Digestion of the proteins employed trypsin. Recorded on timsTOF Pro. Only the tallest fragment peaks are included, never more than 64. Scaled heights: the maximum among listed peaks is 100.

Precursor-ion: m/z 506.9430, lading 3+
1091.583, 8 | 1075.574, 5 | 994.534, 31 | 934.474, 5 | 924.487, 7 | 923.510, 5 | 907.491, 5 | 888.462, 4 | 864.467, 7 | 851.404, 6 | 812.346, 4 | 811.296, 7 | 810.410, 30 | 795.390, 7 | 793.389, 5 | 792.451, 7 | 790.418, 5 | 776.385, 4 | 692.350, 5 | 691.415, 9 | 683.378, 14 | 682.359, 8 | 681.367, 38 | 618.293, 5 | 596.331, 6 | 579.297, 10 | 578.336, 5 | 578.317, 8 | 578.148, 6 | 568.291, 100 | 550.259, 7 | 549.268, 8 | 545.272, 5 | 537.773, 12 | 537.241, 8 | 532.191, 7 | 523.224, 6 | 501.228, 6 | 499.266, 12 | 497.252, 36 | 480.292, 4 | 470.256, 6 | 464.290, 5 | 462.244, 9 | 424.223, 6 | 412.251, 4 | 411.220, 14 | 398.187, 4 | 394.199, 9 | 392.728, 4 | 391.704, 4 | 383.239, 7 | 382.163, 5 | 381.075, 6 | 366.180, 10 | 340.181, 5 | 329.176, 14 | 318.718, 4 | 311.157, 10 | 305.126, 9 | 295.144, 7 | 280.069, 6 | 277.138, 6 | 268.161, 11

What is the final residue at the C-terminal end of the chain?
Arginine [R].

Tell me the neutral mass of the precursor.
Multiplying (m/z − 1.00728) by 3 gives a neutral mass of 1517.807 Da.

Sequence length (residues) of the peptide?
It contains 14 residues.

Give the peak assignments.
y_5 = 568.29, y_6 = 681.37, y_4 = 497.25, y_9 = 994.53, y_7 = 810.41, b_3 = 329.18, b_4-NH3 = 411.22, y_10-NH3 2+ = 537.77, VPA internal = 268.16, y_3-NH3 = 366.18, b_6-NH3 = 579.30, y_8 2+ = 462.24, b_7-H2O = 691.42, y_10 = 1091.58, y_2-NH3 = 295.14, b_6 = 596.33, y_7-NH3 = 793.39, b_6-H2O = 578.34, y_8 = 923.51

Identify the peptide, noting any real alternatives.
QSIVPALEIANAHR (0.99)